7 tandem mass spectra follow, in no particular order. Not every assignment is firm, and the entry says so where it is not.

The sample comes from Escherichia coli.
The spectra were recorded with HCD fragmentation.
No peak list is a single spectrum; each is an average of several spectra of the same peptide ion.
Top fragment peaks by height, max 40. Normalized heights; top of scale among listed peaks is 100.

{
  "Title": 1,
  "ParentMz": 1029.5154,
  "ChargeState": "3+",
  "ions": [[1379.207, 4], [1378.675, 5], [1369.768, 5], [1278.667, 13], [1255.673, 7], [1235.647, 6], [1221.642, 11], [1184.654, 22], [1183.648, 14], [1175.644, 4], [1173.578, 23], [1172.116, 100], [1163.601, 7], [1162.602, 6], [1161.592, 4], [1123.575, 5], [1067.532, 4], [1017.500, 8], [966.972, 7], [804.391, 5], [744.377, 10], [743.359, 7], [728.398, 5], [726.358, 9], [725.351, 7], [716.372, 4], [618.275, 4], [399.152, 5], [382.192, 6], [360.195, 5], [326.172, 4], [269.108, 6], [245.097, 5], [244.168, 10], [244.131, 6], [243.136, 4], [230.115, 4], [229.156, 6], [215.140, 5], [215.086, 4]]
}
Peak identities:
- 326.172: int(PVE)
- 399.152: b(4)-H2O+
- 804.391: y(13)++
- 966.972: y(16)++
- 1017.500: y(17)++
- 1123.575: y(19)++
- 1163.601: y(20)-NH3++
- 1172.116: y(20)++
- 1221.642: y(21)++
- 1235.647: y(9)+
- 1379.207: y(24)++
Rank 1: EAESLN(deam)VPLVTPVEGAEDEREVTFLWR
Confidence: probable, 90%
Molecular formula: C137H212N34O47
Theoretical neutral mass: 3085.5244 Da
Explained intensity: 43%
Bond coverage: 8 of 26
Residues the ladder does not order: E1-E3, S4-N6, L9-V10, P12-E14, G15-D18, E19-R27

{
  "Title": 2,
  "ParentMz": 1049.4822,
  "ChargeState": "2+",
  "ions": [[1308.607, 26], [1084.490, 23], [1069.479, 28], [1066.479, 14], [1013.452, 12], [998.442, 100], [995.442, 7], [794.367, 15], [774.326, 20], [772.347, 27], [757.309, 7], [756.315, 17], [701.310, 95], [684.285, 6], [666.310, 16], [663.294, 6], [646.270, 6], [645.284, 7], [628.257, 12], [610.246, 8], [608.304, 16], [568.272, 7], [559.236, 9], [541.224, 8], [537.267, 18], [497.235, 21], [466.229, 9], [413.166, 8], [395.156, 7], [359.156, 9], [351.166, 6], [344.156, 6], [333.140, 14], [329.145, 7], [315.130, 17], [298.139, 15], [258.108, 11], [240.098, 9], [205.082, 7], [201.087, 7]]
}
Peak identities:
- 201.087: b(2)+
- 205.082: y(2)+
- 240.098: int(EQ-H2O)
- 258.108: int(EQ)
- 298.139: int(EAP)
- 315.130: y(3)-H2O+
- 329.145: int(AEQ)
- 333.140: y(3)+
- 344.156: int(QSQ)
- 359.156: int(TEQ)
- 413.166: b(4)-H2O+
- 497.235: int(PAAEQ)
- 541.224: b(5)-H2O+
- 559.236: b(5)+
- 628.257: b(6)-H2O+
- 646.270: b(6)+
- 684.285: y(7)-NH3+
- 701.310: y(7)+
- 756.315: b(7)-H2O+
- 757.309: b(7)-H2O+ iso1
- 772.347: y(8)+
- 774.326: b(7)+
- 995.442: b(10)-H2O+
- 1013.452: b(10)+
- 1066.479: b(11)-H2O+
- 1084.490: b(11)+
- 1308.607: b(13)-H2O+
Rank 1: EATEQSQPAAALEAPAAEQGE
Confidence: confident, 99%
Molecular formula: C86H136N24O37
Theoretical neutral mass: 2096.9498 Da
Explained intensity: 64%
Bond coverage: 10 of 20
Residues the ladder does not order: E1-A2, T3-Q5, P8-A10, L12-E13, P15-E18, G20-E21

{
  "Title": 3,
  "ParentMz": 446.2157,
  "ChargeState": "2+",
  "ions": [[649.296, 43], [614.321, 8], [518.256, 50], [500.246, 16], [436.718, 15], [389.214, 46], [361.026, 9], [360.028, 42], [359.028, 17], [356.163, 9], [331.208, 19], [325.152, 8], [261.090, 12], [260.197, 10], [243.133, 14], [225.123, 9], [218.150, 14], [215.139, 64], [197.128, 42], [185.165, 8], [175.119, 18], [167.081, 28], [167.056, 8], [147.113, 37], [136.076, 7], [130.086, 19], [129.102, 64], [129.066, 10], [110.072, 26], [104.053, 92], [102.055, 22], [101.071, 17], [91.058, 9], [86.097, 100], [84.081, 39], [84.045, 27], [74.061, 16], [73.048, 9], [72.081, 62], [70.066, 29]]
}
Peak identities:
- 84.045: imm E-H2O
- 84.081: imm K-NH3
- 86.097: imm L/I
- 102.055: a(1)+
- 104.053: imm M
- 129.102: y(1)-H2O+
- 130.086: y(1)-NH3+
- 147.113: y(1)+
- 215.139: a(2)+
- 218.150: y(2)+
- 225.123: b(2)-H2O+
- 243.133: b(2)+
- 261.090: int(ME)
- 325.152: y(6)++
- 356.163: b(3)-H2O+
- 389.214: y(4)+
- 500.246: y(5)-H2O+
- 518.256: y(5)+
- 649.296: y(6)+
Rank 1: ELMEGNAK
Confidence: confident, 99%
Molecular formula: C36H62N10O14S
Theoretical neutral mass: 890.4168 Da
Explained intensity: 63%
Bond coverage: 5 of 7
Residues the ladder does not order: E1-L2, G5-N6

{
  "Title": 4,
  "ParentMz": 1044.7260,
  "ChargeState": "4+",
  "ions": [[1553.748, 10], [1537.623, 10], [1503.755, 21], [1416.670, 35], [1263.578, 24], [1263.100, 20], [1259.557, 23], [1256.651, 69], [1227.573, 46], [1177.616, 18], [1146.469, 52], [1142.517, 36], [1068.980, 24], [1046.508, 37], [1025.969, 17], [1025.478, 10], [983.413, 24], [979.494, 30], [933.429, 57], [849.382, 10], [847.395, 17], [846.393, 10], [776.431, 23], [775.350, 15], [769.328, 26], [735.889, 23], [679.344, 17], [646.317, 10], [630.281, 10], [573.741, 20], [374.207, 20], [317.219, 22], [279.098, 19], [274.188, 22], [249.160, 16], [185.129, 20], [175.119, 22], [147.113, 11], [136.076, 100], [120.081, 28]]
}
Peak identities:
- 120.081: imm F
- 136.076: imm Y
- 175.119: y(1)+
- 274.188: y(2)+
- 573.741: b(10)++
- 630.281: b(11)++
- 769.328: b(13)++
- 983.413: b(9)+
- 1025.969: y(17)++
- 1146.469: b(10)+
- 1259.557: b(11)+
- 1263.578: y(22)++
- 1537.623: b(13)+
Rank 1: EGTPHVMC(cam)AYLYDLAGLFSGFYEHC(cam)PILSAEN(deam)EEVR
Confidence: probable, 90%
Molecular formula: C186H271N45O59S3
Theoretical neutral mass: 4174.8751 Da
Explained intensity: 37%
Bond coverage: 8 of 35
Residues the ladder does not order: E1-A9, Y12-D13, A15-S19, G20-E34

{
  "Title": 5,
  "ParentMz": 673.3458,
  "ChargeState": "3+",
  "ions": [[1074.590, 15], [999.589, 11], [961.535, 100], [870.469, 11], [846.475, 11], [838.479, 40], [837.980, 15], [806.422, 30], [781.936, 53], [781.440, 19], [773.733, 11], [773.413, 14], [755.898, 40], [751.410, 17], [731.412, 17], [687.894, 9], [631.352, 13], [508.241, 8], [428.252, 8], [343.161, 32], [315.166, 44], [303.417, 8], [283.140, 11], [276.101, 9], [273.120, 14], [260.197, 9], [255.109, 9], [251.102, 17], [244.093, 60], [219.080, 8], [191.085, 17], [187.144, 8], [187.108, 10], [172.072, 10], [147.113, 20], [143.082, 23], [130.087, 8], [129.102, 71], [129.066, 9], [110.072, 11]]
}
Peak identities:
- 129.102: y(1)-H2O+
- 130.087: y(1)-NH3+
- 147.113: y(1)+
- 251.102: a(2)+
- 508.241: b(4)+
- 755.898: y(13)++
- 806.422: y(14)++
- 870.469: y(15)++
Rank 1: DYKTPFDRGTIFDLTTK
Confidence: probable, 90%
Molecular formula: C92H140N22O29
Theoretical neutral mass: 2017.0157 Da
Explained intensity: 24%
Bond coverage: 4 of 16
Residues the ladder does not order: D1-Y2, P5-T16

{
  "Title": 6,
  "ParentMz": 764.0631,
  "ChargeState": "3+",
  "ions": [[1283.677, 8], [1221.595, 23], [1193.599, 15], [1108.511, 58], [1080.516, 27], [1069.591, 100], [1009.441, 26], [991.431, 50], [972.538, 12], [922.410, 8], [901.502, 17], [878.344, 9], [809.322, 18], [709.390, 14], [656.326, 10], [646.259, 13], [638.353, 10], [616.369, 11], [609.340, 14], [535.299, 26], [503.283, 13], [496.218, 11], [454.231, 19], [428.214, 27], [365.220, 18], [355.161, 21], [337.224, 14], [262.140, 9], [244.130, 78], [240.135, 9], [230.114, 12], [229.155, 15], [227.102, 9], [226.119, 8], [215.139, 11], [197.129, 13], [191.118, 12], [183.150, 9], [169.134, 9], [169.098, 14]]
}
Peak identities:
- 169.098: int(PA)
- 240.135: int(PAA)
- 244.130: y(2)-H2O+
- 262.140: y(2)+
- 355.161: int(PAAD)
- 454.231: int(PAADV)
- 496.218: b(8)-H2O++
- 503.283: y(5)+
- 535.299: y(11)++
- 616.369: y(6)+
- 646.259: b(5)+
- 809.322: b(6)+
- 901.502: y(9)+
- 922.410: b(7)+
- 972.538: y(10)+
- 991.431: b(8)-H2O+
- 1009.441: b(8)+
- 1069.591: y(11)+
- 1080.516: a(9)+
- 1108.511: b(9)+
- 1193.599: a(10)+
- 1221.595: b(10)+
Rank 1: DRNEMYLSVIPAADVIAAVDK
Confidence: confident, 99%
Molecular formula: C100H164N26O33S
Theoretical neutral mass: 2289.1675 Da
Explained intensity: 72%
Bond coverage: 11 of 20
Residues the ladder does not order: D1-M5, A13-V15, A17-V19, D20-K21

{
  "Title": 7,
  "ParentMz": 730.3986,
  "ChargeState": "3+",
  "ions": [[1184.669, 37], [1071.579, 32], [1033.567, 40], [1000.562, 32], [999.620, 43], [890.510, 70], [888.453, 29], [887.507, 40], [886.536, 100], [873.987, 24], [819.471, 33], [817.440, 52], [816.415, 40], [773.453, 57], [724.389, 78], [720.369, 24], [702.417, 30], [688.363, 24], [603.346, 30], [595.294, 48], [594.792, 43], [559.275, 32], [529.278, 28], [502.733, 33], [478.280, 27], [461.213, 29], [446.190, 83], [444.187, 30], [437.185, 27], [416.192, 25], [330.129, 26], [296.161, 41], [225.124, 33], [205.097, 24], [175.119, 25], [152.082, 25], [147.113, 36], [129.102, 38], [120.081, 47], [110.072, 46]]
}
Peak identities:
- 110.072: imm H
- 129.102: y(1)-H2O+
- 147.113: y(1)+
- 330.129: b(3)+
- 724.389: prec-H2O+++
- 817.440: y(14)++
- 873.987: y(15)++
Rank 1: EAELLHDSKEVLEHILSVK
Confidence: possible, 60%